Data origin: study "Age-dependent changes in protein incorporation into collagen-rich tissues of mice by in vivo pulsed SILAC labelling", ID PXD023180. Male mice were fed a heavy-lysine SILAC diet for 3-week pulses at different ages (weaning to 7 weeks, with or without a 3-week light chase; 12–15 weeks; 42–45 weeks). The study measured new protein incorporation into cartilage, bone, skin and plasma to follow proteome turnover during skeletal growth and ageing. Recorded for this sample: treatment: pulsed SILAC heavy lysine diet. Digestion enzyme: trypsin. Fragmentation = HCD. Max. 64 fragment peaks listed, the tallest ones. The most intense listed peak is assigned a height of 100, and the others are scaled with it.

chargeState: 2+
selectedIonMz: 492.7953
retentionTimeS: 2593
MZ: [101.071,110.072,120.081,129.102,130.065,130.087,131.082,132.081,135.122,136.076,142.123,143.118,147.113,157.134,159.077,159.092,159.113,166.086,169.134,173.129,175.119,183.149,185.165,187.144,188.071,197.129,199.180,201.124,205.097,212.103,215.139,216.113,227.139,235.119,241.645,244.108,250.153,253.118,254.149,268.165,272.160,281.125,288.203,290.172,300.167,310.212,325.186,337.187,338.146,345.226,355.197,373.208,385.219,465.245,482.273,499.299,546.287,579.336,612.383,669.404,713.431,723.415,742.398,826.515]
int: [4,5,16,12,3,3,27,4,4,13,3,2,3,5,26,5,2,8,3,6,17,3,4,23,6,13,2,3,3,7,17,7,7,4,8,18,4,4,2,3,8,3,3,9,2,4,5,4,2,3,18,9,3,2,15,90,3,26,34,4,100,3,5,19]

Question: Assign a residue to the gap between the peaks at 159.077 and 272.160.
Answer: The two peaks differ by 113.083; this matches leucine or isoleucine (L/I), residue mass 113.084.

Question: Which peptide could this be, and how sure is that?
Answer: SAITLPNIR
Confidence in the match: 99%

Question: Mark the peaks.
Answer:
* 131.082 = a_2+
* 159.077 = b_2+
* 175.119 = y_1+
* 187.144 = internal IT-CO
* 197.129 = internal IT-H2O
* 212.103 = internal PN
* 215.139 = internal IT
* 250.153 = y_4++
* 254.149 = b_3-H2O+
* 272.160 = b_3+
* 288.203 = y_2+
* 325.186 = internal LPN
* 355.197 = b_4-H2O+
* 373.208 = b_4+
* 385.219 = y_3-NH3+
* 482.273 = y_4-NH3+
* 499.299 = y_4+
* 612.383 = y_5+
* 713.431 = y_6+
* 826.515 = y_7+

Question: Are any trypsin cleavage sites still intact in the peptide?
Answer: None were missed.

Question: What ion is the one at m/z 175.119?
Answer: Identity of m/z 175.119: y_1+ - the last residue (R), charge 1+.